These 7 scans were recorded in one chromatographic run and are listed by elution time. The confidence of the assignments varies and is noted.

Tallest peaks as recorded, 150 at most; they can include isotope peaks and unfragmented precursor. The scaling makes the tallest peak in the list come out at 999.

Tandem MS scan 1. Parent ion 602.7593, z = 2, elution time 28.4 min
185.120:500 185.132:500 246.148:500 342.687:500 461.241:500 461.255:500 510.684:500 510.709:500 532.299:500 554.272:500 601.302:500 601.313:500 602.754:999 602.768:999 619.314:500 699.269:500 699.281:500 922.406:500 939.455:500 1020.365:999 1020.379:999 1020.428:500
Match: IASS[Phospho]M[Oxidation]SASQAR (35%); alternatively IAS[Phospho]SM[Oxidation]SASQAR (25%); alternatively IASSM[Oxidation]S[Phospho]ASQAR (25%)
The fragments leave the site open.
Assignments under the best match: b2+ = 185.13; y4+ = 461.24; prec++ = 602.75; y6+ = 619.31; y9-H3PO4+ = 922.41; y9+ = 1020.38

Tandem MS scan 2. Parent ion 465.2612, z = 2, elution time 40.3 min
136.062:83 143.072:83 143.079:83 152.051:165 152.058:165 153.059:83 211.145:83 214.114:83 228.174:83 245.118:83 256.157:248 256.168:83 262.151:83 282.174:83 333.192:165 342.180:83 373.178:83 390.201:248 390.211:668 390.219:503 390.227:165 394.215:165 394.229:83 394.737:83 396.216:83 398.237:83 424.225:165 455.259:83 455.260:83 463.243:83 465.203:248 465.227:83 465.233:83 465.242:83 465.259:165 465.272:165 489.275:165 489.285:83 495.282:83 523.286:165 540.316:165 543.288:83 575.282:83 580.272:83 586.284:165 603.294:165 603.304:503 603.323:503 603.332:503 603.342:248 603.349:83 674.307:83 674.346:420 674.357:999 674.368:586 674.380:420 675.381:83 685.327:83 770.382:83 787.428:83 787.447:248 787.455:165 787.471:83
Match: AAIANVGASR (99%)
Assignments: b2+ = 143.08; a3+ = 228.17; b3+ = 256.17; y2+ = 262.15; y3+ = 333.19; ANVG internal = 342.18; y4-NH3+ = 373.18; y4+ = 390.21; y8++ = 394.23; b5-NH3+ = 424.23; y5+ = 489.28; b6-NH3+ = 523.29; b6+ = 540.32; y6-NH3+ = 586.28; y6+ = 603.32; y7+ = 674.36; y8+ = 787.45

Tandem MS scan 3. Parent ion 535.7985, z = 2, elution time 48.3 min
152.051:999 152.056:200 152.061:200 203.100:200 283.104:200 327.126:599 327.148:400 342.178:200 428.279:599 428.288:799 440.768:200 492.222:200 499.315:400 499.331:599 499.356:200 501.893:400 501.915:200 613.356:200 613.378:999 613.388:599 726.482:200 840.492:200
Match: ETNLNAPAIK (90%)
Assignments: a2+ = 203.10; b3-H2O+ = 327.13; NLN internal = 342.18; y4+ = 428.29; y5+ = 499.33; y6+ = 613.36; y8+ = 840.49

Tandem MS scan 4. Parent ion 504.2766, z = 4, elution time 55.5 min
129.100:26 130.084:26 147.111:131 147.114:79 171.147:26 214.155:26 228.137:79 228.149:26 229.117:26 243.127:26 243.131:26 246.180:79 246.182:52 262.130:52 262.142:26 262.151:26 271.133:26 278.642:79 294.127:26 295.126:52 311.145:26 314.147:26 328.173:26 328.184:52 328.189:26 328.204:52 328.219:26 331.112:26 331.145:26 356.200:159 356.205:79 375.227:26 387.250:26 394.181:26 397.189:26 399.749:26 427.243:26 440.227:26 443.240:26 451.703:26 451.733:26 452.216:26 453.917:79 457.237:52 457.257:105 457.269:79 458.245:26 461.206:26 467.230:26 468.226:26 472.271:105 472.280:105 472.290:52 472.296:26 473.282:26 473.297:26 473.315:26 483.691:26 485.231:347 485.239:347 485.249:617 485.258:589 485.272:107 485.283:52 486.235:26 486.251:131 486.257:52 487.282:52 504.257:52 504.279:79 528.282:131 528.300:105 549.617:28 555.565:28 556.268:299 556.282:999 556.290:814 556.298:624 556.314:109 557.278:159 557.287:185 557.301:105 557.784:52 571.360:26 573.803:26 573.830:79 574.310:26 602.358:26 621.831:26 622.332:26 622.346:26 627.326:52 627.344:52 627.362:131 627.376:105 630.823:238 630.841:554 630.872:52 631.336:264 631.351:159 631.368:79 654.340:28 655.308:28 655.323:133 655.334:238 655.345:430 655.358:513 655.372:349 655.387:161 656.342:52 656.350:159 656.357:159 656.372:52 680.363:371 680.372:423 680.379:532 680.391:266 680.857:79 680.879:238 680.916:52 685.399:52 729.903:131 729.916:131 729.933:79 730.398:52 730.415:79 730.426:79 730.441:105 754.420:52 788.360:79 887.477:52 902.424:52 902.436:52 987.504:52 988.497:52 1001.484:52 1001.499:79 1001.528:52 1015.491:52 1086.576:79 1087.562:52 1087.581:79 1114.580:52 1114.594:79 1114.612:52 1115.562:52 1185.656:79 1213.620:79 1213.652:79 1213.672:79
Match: RAQEAVVNGRPFSENLVK (90%)
Assignments: y1+ = 147.11; b2+ = 228.15; b4++ = 243.13; y2+ = 246.18; b5++ = 278.64; NGR internal = 328.17; b6++ = 328.18; a3+ = 328.20; b3+ = 356.21; VNGR internal = 427.24; y12+++ = 453.92; PFSE internal = 461.21; b4-H2O+ = 467.23; b4-NH3+ = 468.23; y4+ = 473.32; b4+ = 485.25; prec++++ = 504.28; b5+ = 556.28; y10++ = 573.83; y5+ = 602.36; y11-H2O++ = 621.83; y11-NH3++ = 622.33; a6+ = 627.36; y11++ = 630.84; b12-H2O++ = 654.34; b6+ = 655.36; y12++ = 680.37; y13++ = 729.90; y13++ isotope = 730.40; b7+ = 754.42

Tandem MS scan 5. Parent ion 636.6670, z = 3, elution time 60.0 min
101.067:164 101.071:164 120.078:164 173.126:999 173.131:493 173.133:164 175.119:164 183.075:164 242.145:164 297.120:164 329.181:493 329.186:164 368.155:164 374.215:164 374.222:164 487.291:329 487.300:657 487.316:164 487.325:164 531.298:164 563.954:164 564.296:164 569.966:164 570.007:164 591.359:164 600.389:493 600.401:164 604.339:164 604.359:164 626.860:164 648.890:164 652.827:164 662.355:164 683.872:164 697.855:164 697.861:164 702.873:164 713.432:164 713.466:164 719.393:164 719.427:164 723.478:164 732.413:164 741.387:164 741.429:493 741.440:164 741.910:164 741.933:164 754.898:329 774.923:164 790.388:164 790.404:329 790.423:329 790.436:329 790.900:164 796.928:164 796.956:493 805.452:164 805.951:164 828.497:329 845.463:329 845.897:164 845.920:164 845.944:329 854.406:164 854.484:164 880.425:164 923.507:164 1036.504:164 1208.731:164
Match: SLQANAGTT[Phospho]RDLLIAQR (50%); alternatively SLQANAGT[Phospho]TRDLLIAQR (45%)
The fragments leave the site open.
Assignments under the best match: imm(Q) = 101.07; a2+ = 173.13; y1+ = 175.12; b3+ = 329.18; y3+ = 374.22; y4+ = 487.30; y5+ = 600.39; y11++ = 662.36; y12++ = 697.86; y6+ = 713.47; y14-H3PO4++ = 741.43; y14-H3PO4++ isotope = 741.93; y13++ = 754.90; y14++ = 790.40; y14++ isotope = 790.90; y15-H3PO4++ = 805.45; y15-H3PO4++ isotope = 805.95; y7+ = 828.50; y15-NH3++ = 845.92

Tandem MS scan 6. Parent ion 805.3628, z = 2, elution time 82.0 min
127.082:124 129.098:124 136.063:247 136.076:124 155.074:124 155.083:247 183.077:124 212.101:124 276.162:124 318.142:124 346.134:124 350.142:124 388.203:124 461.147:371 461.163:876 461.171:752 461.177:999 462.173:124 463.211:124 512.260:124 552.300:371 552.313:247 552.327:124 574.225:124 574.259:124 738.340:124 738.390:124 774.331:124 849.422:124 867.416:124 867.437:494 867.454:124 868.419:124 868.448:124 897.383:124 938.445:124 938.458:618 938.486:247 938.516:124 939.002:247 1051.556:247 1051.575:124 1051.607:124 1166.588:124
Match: [Acetyl]-S[Phospho]AYDLAEADYLTR (90%)
Assignments: imm(Y) = 136.08; b2-H3PO4+ = 183.08; y2+ = 276.16; b3-H3PO4+ = 346.13; b4-H3PO4+ = 461.17; b4-H3PO4+ isotope = 462.17; y4+ = 552.31; b5-H3PO4+ = 574.26; y6+ = 738.39; b7-H3PO4+ = 774.33; y7-H2O+ = 849.42; y7+ = 867.42; y7+ isotope = 868.42; y8+ = 938.46; y9+ = 1051.56; y10+ = 1166.59

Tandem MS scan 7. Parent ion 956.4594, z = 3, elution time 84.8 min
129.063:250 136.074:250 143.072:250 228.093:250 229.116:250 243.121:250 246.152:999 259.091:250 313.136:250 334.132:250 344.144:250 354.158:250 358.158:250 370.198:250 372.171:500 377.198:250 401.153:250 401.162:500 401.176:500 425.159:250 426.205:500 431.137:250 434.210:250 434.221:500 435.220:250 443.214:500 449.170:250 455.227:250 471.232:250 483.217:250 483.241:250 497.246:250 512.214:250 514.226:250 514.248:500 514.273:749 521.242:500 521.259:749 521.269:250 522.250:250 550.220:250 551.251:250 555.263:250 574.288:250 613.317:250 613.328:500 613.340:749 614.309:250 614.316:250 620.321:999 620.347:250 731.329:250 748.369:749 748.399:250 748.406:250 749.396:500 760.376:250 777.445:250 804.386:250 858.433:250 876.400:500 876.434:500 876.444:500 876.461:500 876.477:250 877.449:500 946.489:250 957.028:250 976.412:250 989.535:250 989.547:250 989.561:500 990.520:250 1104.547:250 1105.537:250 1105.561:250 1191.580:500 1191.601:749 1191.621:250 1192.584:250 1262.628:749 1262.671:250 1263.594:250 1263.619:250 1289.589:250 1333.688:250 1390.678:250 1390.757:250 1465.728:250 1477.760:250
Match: AAEELVFGEDEVTSGAASDLQQVSGMAR (99%)
Assignments: y2+ = 246.15; DEV internal = 344.14; y3+ = 377.20; b4+ = 401.16; GEDE internal = 431.14; y4+ = 434.22; AEEL internal = 443.21; b5+ = 514.25; y5+ = 521.24; y5+ isotope = 522.25; b6+ = 613.32; y6+ = 620.32; y7+ = 748.37; b7+ = 760.38; y8-H2O+ = 858.43; y8+ = 876.43; y9+ = 989.54; y10+ = 1104.55; y11+ = 1191.58; y11+ isotope = 1192.58; y12+ = 1262.63; b12+ = 1289.59; y14+ = 1390.68

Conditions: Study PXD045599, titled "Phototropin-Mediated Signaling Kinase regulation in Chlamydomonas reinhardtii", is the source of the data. This one is from Chlamydomonas reinhardtii. Phosphoproteomics of Chlamydomonas reinhardtii wild type and phototropin mutant cells to find kinases in the phototropin signaling pathway. Cells were dark acclimated and then exposed to blue light. The proteins had been digested by trypsin. Measured on TripleTOF 5600.